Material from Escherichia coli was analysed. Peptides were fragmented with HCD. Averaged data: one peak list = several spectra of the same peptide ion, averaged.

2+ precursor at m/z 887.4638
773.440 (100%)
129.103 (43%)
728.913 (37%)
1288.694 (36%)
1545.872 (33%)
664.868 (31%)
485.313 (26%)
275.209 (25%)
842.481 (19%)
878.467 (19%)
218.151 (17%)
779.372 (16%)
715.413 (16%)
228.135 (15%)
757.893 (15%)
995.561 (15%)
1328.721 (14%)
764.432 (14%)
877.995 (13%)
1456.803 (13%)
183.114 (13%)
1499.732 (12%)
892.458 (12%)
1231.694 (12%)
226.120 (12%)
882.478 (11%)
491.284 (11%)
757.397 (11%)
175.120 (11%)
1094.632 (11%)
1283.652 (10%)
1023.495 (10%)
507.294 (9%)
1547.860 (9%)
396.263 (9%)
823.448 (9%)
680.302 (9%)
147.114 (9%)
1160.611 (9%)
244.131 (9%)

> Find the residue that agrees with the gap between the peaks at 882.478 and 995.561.
Delta = 113.083; match: leucine or isoleucine (L/I) (residue mass 113.084).

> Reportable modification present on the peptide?
No reportable modification.

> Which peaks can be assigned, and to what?
129.103 [y(1)-H2O]; 147.114 [y(1)]; 275.209 [y(2)]; 491.284 [y(4)]; 680.302 [b(6)]; 757.397 [y(13)-H2O^2]; 757.893 [y(13)-NH3^2]; 779.372 [b(7)]; 878.467 [p-H2O^2]; 882.478 [y(7)]; 892.458 [b(8)]; 995.561 [y(8)]; 1023.495 [b(9)]; 1094.632 [y(9)]; 1231.694 [y(10)]; 1283.652 [b(11)]; 1328.721 [y(11)-H2O]; 1499.732 [b(13)]

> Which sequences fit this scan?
{"IEQGDHVIMFLTDKK": "99%"}

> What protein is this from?
Trk system potassium uptake protein TrkA (trkA, P0AGI8), residues 428 to 442.

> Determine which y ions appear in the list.
y1, y2, y4, y7, y8, y9 and y10.